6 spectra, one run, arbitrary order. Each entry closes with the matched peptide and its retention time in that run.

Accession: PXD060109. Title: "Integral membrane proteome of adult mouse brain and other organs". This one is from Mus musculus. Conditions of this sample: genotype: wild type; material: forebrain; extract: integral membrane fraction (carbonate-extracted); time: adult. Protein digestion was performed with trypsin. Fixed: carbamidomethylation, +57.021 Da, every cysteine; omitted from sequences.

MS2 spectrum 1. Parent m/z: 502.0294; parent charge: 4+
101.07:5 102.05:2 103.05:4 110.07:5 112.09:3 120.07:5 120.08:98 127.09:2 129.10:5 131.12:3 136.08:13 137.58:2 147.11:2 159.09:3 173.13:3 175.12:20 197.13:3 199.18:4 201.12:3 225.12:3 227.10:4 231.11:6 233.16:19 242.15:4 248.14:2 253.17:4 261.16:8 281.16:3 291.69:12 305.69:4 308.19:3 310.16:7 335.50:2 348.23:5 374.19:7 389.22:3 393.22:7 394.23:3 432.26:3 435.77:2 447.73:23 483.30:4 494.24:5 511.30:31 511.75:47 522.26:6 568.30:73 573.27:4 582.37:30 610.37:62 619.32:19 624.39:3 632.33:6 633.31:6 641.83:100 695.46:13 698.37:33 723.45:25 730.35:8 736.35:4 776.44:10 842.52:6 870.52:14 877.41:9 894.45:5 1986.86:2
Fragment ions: 175.12 y1 +R, 432.26 y3 +TR, 281.16 y4 2+ +E, 374.19 y6 2+ +GE, 894.45 y7 +F, 447.73 y7 2+, 511.75 y8 2+ +Q, 568.30 y9 2+ +L, 641.83 y10 2+ +F, 698.37 y11 2+ +L, 511.30 b5, 610.37 b6 +V, 305.69 b6 2+, 723.45 b7 +L, 870.52 b8 +F, 435.77 b8 2+, 730.35 y6-NH3, 877.41 y7-NH3, 633.31 y10-NH3 2+, 253.17 b2-NH3, 127.09 b2-NH3 2+, 483.30 b9-H2O 2+, 582.37 a6, 695.46 a7, 842.52 a8, 233.16 internal LF-CO, 242.15 internal LQ, 261.16 internal LF, 389.22 internal FLQ, 101.07 immonium Q, 102.05 immonium E, 112.09 immonium R-NH3, 120.08 immonium F
Top candidate: LRSPGVLFLQFGEETRR, firm
Recorded at 109.1 min

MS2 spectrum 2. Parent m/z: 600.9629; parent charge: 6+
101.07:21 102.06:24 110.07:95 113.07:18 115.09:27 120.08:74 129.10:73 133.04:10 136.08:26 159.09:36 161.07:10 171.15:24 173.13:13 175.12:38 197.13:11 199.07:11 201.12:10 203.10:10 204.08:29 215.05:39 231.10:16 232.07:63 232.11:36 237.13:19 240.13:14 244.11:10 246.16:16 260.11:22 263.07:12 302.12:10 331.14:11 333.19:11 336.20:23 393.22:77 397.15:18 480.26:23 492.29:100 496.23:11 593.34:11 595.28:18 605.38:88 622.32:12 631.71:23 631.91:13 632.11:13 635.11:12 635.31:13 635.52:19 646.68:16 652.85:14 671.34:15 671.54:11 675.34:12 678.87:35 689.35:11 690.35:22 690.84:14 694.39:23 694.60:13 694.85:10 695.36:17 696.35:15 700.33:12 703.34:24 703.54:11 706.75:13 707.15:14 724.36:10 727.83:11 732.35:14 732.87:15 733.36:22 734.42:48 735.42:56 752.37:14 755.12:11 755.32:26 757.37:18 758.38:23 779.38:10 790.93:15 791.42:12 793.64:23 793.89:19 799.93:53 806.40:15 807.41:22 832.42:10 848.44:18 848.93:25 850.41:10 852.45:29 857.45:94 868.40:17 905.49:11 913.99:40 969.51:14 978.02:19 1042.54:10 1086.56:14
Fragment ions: 175.12 y1 +R, 246.16 y2 +A, 393.22 y3 +F, 492.29 y4 +V, 605.38 y5 +I, 734.42 y6 +E, 678.87 y11 2+, 735.42 y12 2+ +I, 799.93 y13 2+ +E, 857.45 y14 2+ +D, 913.99 y15 2+ +L, 978.02 y16 2+ +Q, 1042.54 y17 2+ +E, 695.36 y17 3+, 232.07 b2 +AC, 331.14 b3 +V, 790.93 y13-H2O 2+, 791.42 y13-NH3 2+, 848.44 y14-H2O 2+, 848.93 y14-NH3 2+, 969.51 y16-NH3 2+, 204.08 a2, 203.10 internal TE-CO, 231.10 internal TE, 237.13 internal VH, 263.07 internal DM(+15.99), 336.20 internal VVH, 397.15 internal HGSD, 496.23 internal CVVH, 101.07 immonium Q, 102.06 immonium E, 110.07 immonium H, 120.08 immonium F, 133.04 immonium C(cam)
Top candidate: ACVVHGSDLKDM(+15.99)TSEQLDEILRDHTEIVFAR, firm
Recorded at 123.5 min

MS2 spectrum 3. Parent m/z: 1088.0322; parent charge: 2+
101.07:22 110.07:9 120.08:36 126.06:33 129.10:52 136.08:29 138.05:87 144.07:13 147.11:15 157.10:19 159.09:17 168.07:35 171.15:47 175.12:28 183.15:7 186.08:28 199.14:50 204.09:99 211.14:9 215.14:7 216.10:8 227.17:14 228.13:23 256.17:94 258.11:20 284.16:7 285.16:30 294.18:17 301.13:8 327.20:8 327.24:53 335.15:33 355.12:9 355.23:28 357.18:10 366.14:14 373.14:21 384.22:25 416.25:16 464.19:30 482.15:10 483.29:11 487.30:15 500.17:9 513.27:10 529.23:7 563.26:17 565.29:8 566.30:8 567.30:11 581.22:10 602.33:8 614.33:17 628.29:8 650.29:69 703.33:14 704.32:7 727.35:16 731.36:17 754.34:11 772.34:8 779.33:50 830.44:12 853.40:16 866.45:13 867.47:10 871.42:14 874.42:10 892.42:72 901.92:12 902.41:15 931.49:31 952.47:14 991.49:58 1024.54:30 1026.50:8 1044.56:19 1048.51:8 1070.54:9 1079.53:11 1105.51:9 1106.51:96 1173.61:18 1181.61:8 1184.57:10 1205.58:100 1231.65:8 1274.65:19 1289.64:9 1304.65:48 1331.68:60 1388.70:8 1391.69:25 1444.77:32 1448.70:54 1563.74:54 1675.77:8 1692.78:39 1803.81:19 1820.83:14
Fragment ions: 175.12 y1 +R, 335.15 y2 +C, 464.19 y3 +E, 563.26 y4 +V, 650.29 y5 +S, 779.33 y6 +E, 892.42 y7 +L, 991.49 y8 +V, 1106.51 y9 +D, 1205.58 y10 +V, 1304.65 y11 +V, 1391.69 y12 +S, 1448.70 y13 +G, 1563.74 y14 +D, 1692.78 y15 +E, 1820.83 y16 +Q, 199.14 b2 +VV, 256.17 b3 +G, 355.23 b4 +V, 483.29 b5 +Q, 727.35 b7 +ED, 871.42 b9 +GS, 1184.57 b12 +VVD, 1675.77 y15-NH3, 1803.81 y16-NH3, 901.92 y16-H2O 2+, 902.41 y16-NH3 2+, 853.40 b9-H2O, 952.47 b10-H2O, 171.15 a2, 327.24 a4, 1079.53 p-NH3 2+, 129.10 internal VG-CO, 157.10 internal VG, 228.13 internal VQ, 258.11 internal QE, 285.16 internal GVQ, 355.12 internal QED-H2O, 357.18 internal VQE, 373.14 internal QED, 384.22 internal VGVQ, 101.07 immonium Q
Top candidate: VVGVQEDGSVVDVLESVECR, firm
Recorded at 129.8 min

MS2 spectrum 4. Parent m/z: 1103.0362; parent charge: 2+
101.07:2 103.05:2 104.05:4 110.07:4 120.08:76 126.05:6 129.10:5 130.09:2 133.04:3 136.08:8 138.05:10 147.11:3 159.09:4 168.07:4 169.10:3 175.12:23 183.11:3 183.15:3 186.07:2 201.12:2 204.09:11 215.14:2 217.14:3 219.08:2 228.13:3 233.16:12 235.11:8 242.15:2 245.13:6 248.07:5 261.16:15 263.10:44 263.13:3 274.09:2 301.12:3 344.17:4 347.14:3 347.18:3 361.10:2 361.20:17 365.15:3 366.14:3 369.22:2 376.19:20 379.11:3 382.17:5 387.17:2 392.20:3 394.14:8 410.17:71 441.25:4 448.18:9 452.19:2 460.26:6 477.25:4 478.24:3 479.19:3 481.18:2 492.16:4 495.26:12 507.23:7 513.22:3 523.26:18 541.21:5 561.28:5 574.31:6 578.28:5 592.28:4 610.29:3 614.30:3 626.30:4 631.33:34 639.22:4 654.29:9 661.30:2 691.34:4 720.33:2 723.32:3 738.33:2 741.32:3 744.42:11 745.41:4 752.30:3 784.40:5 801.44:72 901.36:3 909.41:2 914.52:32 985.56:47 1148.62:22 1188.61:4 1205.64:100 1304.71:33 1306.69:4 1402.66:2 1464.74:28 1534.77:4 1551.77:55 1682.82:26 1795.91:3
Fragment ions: 175.12 y1 +R, 361.20 y2 +W, 460.26 y3 +V, 574.31 y4 +N, 631.33 y5 +G, 744.42 y6 +L, 801.44 y7 +G, 914.52 y8 +I, 985.56 y9 +A, 1148.62 y10 +Y, 1205.64 y11 +G, 1304.71 y12 +V, 1464.74 y13 +C, 1551.77 y14 +S, 1682.82 y15 +M, 1795.91 y16 +L, 263.10 b2 +FD, 410.17 b3 +F, 523.26 b4 +L, 654.29 b5 +M, 741.32 b6 +S, 901.36 b7 +C, 344.17 y2-NH3, 614.30 y5-NH3, 1188.61 y11-NH3, 723.32 b6-H2O, 235.11 a2, 382.17 a3, 495.26 a4, 626.30 a5, 217.14 internal LM-CO, 219.08 internal MS, 228.13 internal GLG, 233.16 internal FL-CO, 242.15 internal AIG, 245.13 internal LM, 248.07 internal SC, 261.16 internal FL, 347.14 internal SCV, 361.10 internal MSC-H2O, 376.19 internal DFL, 379.11 internal MSC, 392.20 internal FLM, 507.23 internal DFLM, 104.05 immonium M, 120.08 immonium F, 133.04 immonium C(cam), 136.08 immonium Y, 159.09 immonium W
Top candidate: FDFLMSCVGYAIGLGNVWR, firm
Recorded at 142.9 min

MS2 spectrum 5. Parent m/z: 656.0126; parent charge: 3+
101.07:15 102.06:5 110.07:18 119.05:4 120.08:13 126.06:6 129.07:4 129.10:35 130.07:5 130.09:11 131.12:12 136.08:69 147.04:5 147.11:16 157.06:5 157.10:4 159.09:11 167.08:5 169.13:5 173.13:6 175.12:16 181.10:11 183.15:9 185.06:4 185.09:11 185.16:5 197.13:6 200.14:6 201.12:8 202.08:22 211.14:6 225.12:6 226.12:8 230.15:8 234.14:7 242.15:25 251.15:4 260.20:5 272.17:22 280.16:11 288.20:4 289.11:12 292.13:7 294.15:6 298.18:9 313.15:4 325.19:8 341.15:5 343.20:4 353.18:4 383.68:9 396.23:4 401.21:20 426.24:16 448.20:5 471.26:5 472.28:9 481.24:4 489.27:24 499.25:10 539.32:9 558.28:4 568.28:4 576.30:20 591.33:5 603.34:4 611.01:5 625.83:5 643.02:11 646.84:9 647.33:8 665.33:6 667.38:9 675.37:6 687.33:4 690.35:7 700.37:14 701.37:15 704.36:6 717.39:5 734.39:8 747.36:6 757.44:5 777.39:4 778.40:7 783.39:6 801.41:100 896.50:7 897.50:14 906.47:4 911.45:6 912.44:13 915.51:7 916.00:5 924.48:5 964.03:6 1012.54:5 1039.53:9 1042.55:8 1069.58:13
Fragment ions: 147.11 y1 +K, 234.14 y2 +S, 489.27 y5 +PSA, 576.30 y6 +S, 704.36 y7 +Q, 801.41 y8 +P, 401.21 y8 2+, 1042.55 y10 +LQ, 734.39 y14 2+, 202.08 b2 +SN, 289.11 b3 +S, 499.25 b5 +PL, 924.48 b9, 129.10 y1-H2O, 130.09 y1-NH3, 471.26 y5-H2O, 558.28 y6-H2O, 687.33 y7-NH3, 783.39 y8-H2O, 911.45 y9-H2O, 912.44 y9-NH3, 185.06 b2-NH3, 481.24 b5-H2O, 665.33 b7-H2O, 778.40 b8-H2O, 906.47 b9-H2O, 280.16 internal SPL-H2O, 298.18 internal SPL, 313.15 internal PQS, 426.24 internal PSIQ, 539.32 internal PSIQL, 667.38 internal PSIQLQ, 101.07 immonium Q
Top candidate: SNSPLPSIQLQPQSPSASK, firm
Probably mixed in: LQTAPVPMPDLK [z=2] - 242.15 b2, 260.20 y2, 343.20 b3, 472.28 y4, 700.37 y6, 896.50 y8
Recorded at 90.4 min

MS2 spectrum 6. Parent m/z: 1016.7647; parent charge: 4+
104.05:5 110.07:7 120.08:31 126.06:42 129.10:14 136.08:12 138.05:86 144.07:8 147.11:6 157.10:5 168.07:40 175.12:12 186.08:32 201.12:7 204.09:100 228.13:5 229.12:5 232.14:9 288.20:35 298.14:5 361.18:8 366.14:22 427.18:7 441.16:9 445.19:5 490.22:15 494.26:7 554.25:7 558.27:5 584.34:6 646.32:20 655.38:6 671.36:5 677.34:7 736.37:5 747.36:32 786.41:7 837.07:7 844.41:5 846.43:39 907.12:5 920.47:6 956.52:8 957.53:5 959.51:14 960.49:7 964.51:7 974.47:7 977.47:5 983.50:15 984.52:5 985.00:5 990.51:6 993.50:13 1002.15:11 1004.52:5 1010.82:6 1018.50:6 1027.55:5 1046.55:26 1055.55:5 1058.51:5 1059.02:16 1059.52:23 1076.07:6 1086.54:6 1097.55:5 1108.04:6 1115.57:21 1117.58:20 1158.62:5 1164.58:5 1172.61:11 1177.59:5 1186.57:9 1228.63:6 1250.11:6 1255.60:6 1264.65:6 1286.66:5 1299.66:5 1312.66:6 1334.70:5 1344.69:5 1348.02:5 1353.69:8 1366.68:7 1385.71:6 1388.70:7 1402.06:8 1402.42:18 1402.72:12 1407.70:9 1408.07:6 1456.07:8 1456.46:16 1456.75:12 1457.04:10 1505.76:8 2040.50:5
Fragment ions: 175.12 y1 +R, 232.14 y2 +G, 361.18 y3 +E, 490.22 y4 +E, 646.32 y6 +GV, 747.36 y7 +T, 846.43 y8 +V, 959.51 y9 +I, 1046.55 y10 +S, 1117.58 y11 +A, 1264.65 y12 +F, 1097.55 y20 2+, 1312.66 y39 3+, 584.34 b6, 655.38 b7 +A, 786.41 b8 +M, 956.52 b10 +GI, 1027.55 b11 +A, 1286.66 b14 +GSD, 1385.71 b15 +V, 993.50 b21 2+, 1059.02 b22 2+ +M, 1115.57 b23 2+ +I, 1228.63 b25 2+ +LL, 298.14 b3-NH3, 985.00 b21-NH3 2+, 228.13 internal GVA, 104.05 immonium M, 120.08 immonium F, 1059.52 b22 2+ M+1
Top candidate: KADIGVAMGIAGSDVSKQAADMILLDDNFASIVTGVEEGR, firm
Recorded at 142.3 min